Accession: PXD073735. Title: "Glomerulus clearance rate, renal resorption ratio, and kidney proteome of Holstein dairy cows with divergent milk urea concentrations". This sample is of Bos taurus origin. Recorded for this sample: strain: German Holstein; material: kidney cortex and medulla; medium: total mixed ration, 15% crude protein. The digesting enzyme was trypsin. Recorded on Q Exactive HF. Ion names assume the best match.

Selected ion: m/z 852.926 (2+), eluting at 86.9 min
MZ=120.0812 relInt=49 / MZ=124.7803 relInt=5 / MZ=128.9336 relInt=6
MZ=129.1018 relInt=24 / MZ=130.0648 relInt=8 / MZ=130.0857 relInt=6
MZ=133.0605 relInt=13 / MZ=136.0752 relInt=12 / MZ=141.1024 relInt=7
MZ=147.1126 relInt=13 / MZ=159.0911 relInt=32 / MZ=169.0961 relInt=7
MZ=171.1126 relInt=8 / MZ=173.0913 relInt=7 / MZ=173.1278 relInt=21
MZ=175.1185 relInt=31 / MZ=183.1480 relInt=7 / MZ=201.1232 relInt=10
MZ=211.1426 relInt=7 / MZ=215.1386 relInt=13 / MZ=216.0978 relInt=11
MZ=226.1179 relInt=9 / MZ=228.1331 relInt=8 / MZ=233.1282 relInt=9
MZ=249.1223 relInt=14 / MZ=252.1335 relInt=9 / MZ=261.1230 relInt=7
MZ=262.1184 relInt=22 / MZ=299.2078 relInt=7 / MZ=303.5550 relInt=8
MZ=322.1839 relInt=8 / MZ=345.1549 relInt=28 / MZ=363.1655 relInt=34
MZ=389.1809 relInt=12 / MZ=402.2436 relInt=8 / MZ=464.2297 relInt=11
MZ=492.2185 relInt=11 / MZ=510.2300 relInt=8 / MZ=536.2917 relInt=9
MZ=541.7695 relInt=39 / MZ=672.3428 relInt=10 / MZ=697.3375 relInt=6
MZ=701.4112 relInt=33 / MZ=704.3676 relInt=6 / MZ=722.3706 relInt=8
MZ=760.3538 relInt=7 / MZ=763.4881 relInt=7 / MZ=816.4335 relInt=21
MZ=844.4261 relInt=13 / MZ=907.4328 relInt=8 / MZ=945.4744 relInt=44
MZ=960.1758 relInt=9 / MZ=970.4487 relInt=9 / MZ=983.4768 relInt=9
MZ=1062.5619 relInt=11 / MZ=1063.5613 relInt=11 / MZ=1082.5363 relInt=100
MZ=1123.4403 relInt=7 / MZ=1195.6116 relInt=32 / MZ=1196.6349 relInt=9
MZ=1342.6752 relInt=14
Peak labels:
m/z 175.1185: y1+ +R
m/z 402.2436: y3+ +NI
m/z 701.4112: y5+ +LW
m/z 816.4335: y6+ +D
m/z 945.4744: y7+ +E
m/z 1082.5363: y8+ +H
m/z 541.7695: y8++
m/z 1195.6116: y9+ +I
m/z 1342.6752: y10+ +F
m/z 722.3706: y11++ +T
m/z 262.1184: b2+ +FN
m/z 363.1655: b3+ +T
m/z 510.2300: b4+ +F
m/z 464.2297: y7-H2O++
m/z 345.1549: b3-H2O+
m/z 492.2185: b4-H2O+
m/z 216.0978: internal-NT
m/z 228.1331: internal-NI
m/z 249.1223: internal-TF
m/z 120.0812: Imm-F
m/z 159.0911: Imm-W
Likeliest peptide: FNTFIHEDLWNIR - 99%
PTMs: none | Matched intensity: 60% | Source protein: Ribonuclease 4 (RNASE4, P15467) | Taxon: Bos taurus | Residues the ladder does not order: F1-N2, L9-W10, N11-I12